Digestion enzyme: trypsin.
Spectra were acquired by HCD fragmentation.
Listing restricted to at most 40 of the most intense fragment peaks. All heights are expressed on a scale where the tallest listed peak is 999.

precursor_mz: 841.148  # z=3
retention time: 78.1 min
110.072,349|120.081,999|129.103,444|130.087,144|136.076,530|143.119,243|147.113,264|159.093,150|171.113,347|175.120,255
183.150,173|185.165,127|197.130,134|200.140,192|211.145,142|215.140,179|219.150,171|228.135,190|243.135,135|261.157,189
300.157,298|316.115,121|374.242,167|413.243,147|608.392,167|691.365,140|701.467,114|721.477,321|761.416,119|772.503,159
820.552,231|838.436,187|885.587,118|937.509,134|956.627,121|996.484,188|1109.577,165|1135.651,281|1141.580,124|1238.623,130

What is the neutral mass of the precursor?
It comes to 2520.422 Da, via (m/z − 1.00728) × 3.

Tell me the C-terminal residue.
That is lysine (K).

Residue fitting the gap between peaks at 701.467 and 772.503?
Spacing 71.036 -> alanine (A), residue mass 71.037.

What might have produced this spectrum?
{"QRPLLIVAEDVDSEALATLILNK": 0.99}

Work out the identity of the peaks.
mz,ion
129.103,y1-H2O
130.087,y1-NH3
147.113,y1
261.157,y2
300.157,internal VAE
316.115,internal AED
374.242,y3
413.243,internal IVAE
608.392,b5
701.467,y6
721.477,b6
772.503,y7
820.552,b7
885.587,y8
956.627,y9
1135.651,b10

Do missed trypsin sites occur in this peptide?
None were missed.